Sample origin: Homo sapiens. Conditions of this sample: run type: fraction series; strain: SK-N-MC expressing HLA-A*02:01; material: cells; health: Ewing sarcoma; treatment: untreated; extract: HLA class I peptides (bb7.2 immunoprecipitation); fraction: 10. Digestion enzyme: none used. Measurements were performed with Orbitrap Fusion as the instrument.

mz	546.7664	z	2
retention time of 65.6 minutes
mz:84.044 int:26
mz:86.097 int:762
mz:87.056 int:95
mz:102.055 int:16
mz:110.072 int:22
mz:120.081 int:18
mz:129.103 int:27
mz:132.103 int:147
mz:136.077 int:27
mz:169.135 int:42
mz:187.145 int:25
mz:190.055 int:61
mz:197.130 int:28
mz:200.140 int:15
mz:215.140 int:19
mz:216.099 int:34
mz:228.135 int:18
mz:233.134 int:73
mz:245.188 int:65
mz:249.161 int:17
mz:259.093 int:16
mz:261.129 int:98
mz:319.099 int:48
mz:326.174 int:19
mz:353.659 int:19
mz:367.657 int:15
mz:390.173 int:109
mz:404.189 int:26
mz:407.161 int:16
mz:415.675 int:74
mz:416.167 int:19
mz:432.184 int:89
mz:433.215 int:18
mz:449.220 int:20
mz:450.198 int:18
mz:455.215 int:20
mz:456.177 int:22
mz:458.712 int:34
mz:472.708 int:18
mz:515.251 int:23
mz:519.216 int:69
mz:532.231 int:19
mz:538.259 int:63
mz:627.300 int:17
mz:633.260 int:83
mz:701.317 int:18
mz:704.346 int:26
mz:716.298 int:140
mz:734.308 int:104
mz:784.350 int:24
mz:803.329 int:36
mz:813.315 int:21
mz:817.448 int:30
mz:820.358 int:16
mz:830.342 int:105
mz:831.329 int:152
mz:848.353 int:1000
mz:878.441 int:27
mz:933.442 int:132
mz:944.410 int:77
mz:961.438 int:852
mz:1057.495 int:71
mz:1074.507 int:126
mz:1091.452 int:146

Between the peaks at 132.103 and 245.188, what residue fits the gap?
The two peaks differ by 113.085; this matches leucine or isoleucine (L/I), residue mass 113.084.

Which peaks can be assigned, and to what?
y1 (132.103), y2 (245.188), b2 (261.129), b3 (390.173), b4 (519.216), b5 (633.260), b6 (734.308), b7 (848.353), b8 (961.438), b2-64 (197.130), b3-64 (326.174), b4-64 (455.215), b6-18 (716.298), b7-64 (784.350), b7-18 (830.342), b7-17 (831.329), b8-17 (944.410), a2 (233.134), a7 (820.358), a8 (933.442), precursor-17^2 (538.259), internal NI-28 (200.140), internal NT (216.099), internal NI (228.135), internal EE (259.093), imm(E-18) (84.044), imm(L/I) (86.097), imm(N) (87.056), imm(E) (102.055)

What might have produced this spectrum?
M[Oxidation]LEENTNIL
Estimated confidence: confident

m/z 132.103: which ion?
m/z 132.103, ion y1, the last residue (L), charge 1+.

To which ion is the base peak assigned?
m/z 848.353 = b7; the first 7 residues (MLEENTN), charge 1+.

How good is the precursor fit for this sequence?
The deviation from the calculated m/z of 546.7657 is +1.3 ppm.